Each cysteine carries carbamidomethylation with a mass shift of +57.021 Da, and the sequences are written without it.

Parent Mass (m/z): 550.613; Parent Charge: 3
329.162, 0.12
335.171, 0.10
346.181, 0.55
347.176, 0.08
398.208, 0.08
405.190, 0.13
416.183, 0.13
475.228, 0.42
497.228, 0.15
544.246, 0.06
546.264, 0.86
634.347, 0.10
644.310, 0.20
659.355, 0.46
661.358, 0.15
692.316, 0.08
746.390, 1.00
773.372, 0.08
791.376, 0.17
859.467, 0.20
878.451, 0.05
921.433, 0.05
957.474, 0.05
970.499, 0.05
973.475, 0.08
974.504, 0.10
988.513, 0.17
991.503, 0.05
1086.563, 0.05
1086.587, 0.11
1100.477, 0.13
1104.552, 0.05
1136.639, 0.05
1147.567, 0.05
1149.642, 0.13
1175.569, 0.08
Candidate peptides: {"EAVSGAFELSLAEGNR": "90%"}
Modifications: none; Molecular formula: C70H112N20O26; Explained intensity: 69%; Residues the ladder does not order: E1-F7, G14-R16
Peak identities: y3-NH3 at 329.162; y3 at 346.181; y4 at 475.228; b6-H2O at 497.228; y5 at 546.264; b7-H2O at 644.310; y6 at 659.355; y7 at 746.390; y8 at 859.467; y9-H2O at 970.499; b10-H2O at 973.475; y9 at 988.513; b11-H2O at 1086.563; b11 at 1104.552

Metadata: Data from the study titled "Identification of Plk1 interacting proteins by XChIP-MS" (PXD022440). The sample under study is from Xenopus laevis. Sample details: material: chromatin immunoprecipitate from sperm nuclei replicated in egg extract; extract: formaldehyde cross-linked chromatin immunoprecipitation, in-gel tryptic digest. The proteins had been digested by trypsin. MS used: TripleTOF 4600.